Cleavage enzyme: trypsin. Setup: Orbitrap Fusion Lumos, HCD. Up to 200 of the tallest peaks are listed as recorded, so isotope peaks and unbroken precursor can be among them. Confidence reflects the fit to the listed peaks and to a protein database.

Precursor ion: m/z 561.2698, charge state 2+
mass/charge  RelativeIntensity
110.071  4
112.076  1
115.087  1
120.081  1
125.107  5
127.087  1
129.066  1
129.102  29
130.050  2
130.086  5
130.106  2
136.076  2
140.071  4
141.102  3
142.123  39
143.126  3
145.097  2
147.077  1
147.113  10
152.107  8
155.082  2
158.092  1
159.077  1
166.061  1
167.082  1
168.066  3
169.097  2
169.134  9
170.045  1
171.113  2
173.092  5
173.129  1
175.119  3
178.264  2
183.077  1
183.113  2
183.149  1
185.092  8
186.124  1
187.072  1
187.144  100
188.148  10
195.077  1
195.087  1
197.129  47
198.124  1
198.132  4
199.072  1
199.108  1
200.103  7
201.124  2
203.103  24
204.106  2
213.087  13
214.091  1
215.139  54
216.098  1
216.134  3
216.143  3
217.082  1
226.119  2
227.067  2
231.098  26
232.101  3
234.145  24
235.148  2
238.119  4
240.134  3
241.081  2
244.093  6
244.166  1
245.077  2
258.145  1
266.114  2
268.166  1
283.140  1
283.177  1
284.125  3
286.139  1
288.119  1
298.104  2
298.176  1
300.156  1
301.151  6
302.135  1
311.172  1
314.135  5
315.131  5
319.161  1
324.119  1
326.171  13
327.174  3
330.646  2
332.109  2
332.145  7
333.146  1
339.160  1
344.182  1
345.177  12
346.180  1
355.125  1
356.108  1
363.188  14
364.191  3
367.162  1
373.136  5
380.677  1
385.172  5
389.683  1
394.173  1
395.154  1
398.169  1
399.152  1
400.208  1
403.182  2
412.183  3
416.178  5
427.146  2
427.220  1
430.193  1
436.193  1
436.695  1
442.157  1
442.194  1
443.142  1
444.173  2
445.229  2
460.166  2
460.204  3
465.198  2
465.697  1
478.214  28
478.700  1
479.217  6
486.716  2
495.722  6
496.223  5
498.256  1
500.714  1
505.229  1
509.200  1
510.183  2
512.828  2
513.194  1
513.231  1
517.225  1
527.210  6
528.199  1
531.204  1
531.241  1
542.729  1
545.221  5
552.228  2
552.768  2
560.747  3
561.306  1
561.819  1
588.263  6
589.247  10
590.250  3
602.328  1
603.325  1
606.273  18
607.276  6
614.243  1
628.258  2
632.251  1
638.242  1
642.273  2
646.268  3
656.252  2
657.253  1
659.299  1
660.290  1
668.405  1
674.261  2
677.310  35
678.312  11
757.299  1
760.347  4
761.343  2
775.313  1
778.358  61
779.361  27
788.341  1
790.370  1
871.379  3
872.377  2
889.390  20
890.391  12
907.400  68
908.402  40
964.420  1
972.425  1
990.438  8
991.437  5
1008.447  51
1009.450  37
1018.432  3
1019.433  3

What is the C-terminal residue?
It is lysine (K).

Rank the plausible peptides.
  ITETAQDESK (secure, 99%)

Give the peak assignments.
* 129.10 = y1-H2O
* 130.09 = y1-NH3
* 130.11 = y1-H2O isotope
* 145.10 = internal TA-CO
* 147.11 = y1
* 155.08 = internal TA-H2O
* 173.09 = internal TA
* 187.14 = a2
* 188.15 = a2 isotope
* 197.13 = b2-H2O
* 198.13 = b2-H2O isotope
* 199.07 = internal ES-H2O
* 200.10 = internal AQ
* 203.10 = internal TE-CO
* 204.11 = internal TE-CO isotope
* 213.09 = internal TE-H2O
* 214.09 = internal TE-H2O isotope
* 215.14 = b2
* 216.10 = internal QD-CO
* 216.13 = y2-H2O
* 216.14 = b2 isotope
* 217.08 = internal ES
* 227.07 = internal DE-H2O
* 231.10 = internal TE
* 232.10 = internal TE isotope
* 234.15 = y2
* 235.15 = y2 isotope
* 244.09 = internal QD
* 245.08 = internal DE
* 283.14 = internal TAQ-H2O
* 284.13 = internal ETA-H2O
* 301.15 = internal TAQ
* 302.14 = internal ETA
* 314.14 = internal TET-H2O
* 315.13 = internal AQD
* 326.17 = b3-H2O
* 327.17 = b3-H2O isotope
* 330.65 = y6-NH3++
* 332.11 = internal DES
* 332.15 = internal TET
* 333.15 = internal TET isotope
* 339.16 = y6++
* 344.18 = b3
* 345.18 = y3-H2O
* 346.18 = y3-H2O isotope
* 355.13 = internal QDE-H2O
* 363.19 = y3
* 364.19 = y3 isotope
* 373.14 = internal QDE
* 380.68 = y7-H2O++
* 389.68 = y7++
* 403.18 = internal TETA
* 416.18 = internal TAQD
* 427.22 = b4-H2O
* 430.19 = internal ETAQ
* 444.17 = internal AQDE
* 445.23 = b4
* 460.17 = internal QDES
* 460.20 = y4-H2O
* 478.21 = y4
* 479.22 = y4 isotope
* 495.72 = y9-H2O++
* 496.22 = y9-H2O++ isotope
* 498.26 = b5-H2O
* 588.26 = y5-H2O
* 589.25 = y5-NH3
* 590.25 = y5-NH3 isotope
* 606.27 = y5
* 607.28 = y5 isotope
* 659.30 = y6-H2O
* 660.29 = y6-NH3
* 677.31 = y6
* 678.31 = y6 isotope
* 760.35 = y7-H2O
* 778.36 = y7
* 779.36 = y7 isotope
* 889.39 = y8-H2O
* 890.39 = y8-H2O isotope
* 907.40 = y8
* 908.40 = y8 isotope
* 990.44 = y9-H2O
* 991.44 = y9-H2O isotope
* 1008.45 = y9
* 1009.45 = y9 isotope

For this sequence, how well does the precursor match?
Error +0.2 ppm vs. calculated m/z 561.2697.

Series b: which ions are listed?
b2, b3 and b4.

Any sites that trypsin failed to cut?
It has none.

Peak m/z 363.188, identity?
That peak, m/z 363.188, is y3: the last 3 residues (ESK), charge 1+.